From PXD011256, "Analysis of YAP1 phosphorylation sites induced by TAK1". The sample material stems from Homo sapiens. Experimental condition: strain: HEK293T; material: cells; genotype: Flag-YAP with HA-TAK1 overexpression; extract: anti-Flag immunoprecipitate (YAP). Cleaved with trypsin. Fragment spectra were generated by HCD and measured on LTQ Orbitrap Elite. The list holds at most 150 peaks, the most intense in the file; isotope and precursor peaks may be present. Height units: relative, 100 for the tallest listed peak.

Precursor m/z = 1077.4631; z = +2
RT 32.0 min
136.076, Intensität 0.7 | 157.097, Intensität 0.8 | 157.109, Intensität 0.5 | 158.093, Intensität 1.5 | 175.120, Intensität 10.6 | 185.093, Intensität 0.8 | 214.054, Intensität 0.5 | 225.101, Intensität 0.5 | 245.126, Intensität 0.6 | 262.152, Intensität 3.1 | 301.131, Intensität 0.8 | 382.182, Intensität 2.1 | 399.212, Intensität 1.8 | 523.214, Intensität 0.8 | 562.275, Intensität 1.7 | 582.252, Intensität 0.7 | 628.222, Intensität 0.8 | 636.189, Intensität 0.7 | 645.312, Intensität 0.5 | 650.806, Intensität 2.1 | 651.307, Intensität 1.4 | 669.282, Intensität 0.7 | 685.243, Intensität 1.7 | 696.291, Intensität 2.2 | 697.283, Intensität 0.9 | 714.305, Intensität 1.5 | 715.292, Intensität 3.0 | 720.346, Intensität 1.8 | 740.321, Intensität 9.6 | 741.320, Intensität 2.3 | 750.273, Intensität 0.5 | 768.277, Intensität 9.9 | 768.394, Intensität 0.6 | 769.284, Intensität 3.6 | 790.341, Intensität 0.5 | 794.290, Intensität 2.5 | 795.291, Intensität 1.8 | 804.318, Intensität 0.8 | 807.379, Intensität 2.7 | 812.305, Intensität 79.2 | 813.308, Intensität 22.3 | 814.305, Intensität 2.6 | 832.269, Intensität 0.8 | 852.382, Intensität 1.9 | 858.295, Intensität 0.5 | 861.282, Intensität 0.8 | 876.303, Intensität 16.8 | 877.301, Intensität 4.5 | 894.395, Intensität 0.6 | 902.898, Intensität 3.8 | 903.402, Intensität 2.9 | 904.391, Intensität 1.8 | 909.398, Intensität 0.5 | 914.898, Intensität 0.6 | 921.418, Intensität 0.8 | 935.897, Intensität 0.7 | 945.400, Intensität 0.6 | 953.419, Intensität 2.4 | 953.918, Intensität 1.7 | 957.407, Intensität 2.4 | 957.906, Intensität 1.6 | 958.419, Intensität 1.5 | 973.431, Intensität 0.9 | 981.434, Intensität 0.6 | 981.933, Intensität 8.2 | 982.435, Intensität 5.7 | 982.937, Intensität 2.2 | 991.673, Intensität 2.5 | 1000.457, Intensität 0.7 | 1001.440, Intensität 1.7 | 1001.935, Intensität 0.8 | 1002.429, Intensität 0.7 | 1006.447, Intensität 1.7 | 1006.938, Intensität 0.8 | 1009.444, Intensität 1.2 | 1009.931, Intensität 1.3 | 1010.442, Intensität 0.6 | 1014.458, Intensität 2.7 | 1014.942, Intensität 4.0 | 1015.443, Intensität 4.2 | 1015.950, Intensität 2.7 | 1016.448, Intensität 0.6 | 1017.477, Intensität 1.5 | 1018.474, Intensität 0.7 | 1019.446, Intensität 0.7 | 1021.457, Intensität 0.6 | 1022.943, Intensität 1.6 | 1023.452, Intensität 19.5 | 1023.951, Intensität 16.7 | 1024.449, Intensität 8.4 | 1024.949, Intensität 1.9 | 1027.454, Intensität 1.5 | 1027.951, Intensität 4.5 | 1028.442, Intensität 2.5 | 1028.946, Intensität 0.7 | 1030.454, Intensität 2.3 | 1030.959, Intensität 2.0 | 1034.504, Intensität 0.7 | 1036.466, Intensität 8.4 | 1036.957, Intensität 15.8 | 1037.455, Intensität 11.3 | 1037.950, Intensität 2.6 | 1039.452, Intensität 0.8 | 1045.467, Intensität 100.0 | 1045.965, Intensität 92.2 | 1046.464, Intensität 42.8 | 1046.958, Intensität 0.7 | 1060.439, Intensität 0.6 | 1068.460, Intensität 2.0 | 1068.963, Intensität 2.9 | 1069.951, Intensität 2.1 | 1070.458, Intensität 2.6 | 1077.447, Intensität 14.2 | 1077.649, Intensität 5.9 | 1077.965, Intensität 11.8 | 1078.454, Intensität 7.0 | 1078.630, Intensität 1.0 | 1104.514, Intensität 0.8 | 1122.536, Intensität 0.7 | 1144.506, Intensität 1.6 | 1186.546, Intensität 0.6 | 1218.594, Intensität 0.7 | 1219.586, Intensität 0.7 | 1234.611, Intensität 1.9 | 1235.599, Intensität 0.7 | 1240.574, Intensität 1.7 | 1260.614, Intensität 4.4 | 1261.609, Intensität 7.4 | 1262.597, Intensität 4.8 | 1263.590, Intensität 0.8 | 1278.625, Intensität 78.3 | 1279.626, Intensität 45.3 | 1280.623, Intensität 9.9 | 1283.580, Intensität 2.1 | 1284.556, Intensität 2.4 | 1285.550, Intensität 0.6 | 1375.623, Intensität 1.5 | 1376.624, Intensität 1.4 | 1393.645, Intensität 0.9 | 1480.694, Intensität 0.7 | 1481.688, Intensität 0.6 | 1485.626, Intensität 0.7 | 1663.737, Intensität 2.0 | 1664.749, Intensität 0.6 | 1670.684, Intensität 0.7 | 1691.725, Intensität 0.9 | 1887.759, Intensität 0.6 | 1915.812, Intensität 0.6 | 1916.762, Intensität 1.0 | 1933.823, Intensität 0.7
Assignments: 175.120 = y1 | 262.152 = y2 | 399.212 = y3 | 562.275 = y4 | 720.346 = y6 | 807.379 = y7 | 921.418 = y8 | 1034.504 = y9 | 1278.625 = y11 | 852.382 = y15++ | 902.898 = y16++ | 953.419 = y17++ | 876.303 = b8 | 157.109 = y1-H2O | 158.093 = y1-NH3 | 245.126 = y2-NH3 | 382.182 = y3-NH3 | 645.312 = y5-H2O | 904.391 = y8-NH3 | 1017.477 = y9-NH3 | 1260.614 = y11-H2O | 1261.609 = y11-NH3 | 1485.626 = y13-NH3 | 894.395 = y16-NH3++ | 185.093 = b2-CH4SO | 812.305 = b8-CH4SO | 858.295 = b8-H2O | 1691.725 = b16-CH4SO | 1915.812 = b18-CH4SO | 1045.467 = prec-CH4SO++ | 1068.460 = prec-H2O++ | 1068.963 = prec-NH3++ | 136.076 = immonium Y | 813.308 = b8-CH4SO iso1 | 814.305 = b8-CH4SO iso2 | 877.301 = b8 iso1 | 903.402 = y16++ iso1 | 953.918 = y17++ iso1 | 1018.474 = y9-NH3 iso1 | 1045.965 = prec-CH4SO++ iso1 | 1046.464 = prec-CH4SO++ iso2 | 1046.958 = prec-CH4SO++ iso3 | 1279.626 = y11 iso1 | 1280.623 = y11 iso2
Top candidate: TM[Oxidation]TTNSSDPFLNSGTYHSR with a sodium ion in place of a proton (+21.982 Da) (unlocalised), 0.90